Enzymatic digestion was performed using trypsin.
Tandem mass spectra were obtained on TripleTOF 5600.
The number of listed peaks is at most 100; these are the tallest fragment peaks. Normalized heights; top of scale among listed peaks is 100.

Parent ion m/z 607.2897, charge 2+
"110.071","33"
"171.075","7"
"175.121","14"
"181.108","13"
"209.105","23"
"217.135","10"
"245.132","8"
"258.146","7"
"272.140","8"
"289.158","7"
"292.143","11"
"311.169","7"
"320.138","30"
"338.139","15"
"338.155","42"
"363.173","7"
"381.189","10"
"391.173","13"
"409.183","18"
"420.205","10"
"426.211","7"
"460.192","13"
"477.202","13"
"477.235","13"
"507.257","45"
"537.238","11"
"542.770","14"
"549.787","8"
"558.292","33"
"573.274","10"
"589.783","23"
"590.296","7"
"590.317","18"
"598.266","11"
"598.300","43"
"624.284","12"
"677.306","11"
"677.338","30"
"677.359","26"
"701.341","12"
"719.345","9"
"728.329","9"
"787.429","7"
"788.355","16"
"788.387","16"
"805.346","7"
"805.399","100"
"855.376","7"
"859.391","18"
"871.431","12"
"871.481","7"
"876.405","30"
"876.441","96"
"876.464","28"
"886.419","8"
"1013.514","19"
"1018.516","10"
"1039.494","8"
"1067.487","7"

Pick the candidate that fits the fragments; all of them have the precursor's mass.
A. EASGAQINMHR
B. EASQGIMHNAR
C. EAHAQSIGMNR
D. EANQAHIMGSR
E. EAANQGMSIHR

C, that is, EAHAQSIGMNR. The matched b and y ions number 4 for A, 4 for B, 13 for C, 4 for D and 4 for E.

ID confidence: 99%
Peak labels: 805.399 [y7]; 876.441 [y8]; 507.257 [y9++]; 598.300 [precursor-H2O++]; 110.071 [Imm-H]; 677.338 [y6]; 320.138 [b3-H2O]; 209.105 [internal-AH]; 1013.514 [y9]; 409.183 [b4]; 590.317 [y5]; 788.387 [y7-NH3]; 175.121 [y1]; 542.770 [y10++]; 181.108 [internal-AH-CO]; 391.173 [b4-H2O]; 460.192 [y4-NH3]; 477.235 [y4]; 624.284 [b6]; 537.238 [b5]; 381.189 [a4]; 420.205 [y3]; 573.274 [y5-NH3]; 719.345 [b7-H2O]; 272.140 [y2-NH3]; 258.146 [internal-SIG]; 1067.487 [y10-NH3]; 289.158 [y2]